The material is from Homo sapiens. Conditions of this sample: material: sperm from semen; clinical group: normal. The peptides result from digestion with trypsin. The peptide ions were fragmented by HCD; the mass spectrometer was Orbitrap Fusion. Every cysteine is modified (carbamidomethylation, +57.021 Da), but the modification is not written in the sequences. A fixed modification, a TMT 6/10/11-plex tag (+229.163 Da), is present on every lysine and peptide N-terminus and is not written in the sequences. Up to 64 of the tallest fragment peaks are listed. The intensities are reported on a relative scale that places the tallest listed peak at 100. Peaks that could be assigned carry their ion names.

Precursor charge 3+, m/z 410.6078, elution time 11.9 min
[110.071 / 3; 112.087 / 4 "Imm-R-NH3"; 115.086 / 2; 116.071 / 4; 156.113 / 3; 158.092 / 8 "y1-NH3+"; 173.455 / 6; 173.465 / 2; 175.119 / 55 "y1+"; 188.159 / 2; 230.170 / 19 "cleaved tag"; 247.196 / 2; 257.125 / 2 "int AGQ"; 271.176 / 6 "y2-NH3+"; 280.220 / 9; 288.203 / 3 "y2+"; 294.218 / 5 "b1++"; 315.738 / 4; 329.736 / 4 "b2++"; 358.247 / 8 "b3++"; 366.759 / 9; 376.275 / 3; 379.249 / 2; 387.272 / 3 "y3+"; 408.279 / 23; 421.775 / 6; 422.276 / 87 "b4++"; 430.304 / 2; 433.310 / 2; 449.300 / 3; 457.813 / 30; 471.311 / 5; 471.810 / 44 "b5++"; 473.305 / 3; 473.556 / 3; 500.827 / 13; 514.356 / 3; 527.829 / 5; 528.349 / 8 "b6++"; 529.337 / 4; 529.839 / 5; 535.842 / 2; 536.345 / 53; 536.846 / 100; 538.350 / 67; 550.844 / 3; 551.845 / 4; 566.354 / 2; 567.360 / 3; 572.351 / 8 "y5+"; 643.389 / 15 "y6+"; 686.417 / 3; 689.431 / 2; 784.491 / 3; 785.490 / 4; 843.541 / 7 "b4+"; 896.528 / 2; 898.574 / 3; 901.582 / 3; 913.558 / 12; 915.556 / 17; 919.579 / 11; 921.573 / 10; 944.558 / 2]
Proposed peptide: KAGQVIR
P(correct): 99%
Calculated monoisotopic mass: 1228.8021 Da | Intensity explained: 38% | Cleavages seen: 6 of 6 | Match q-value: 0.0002 | Species: Homo sapiens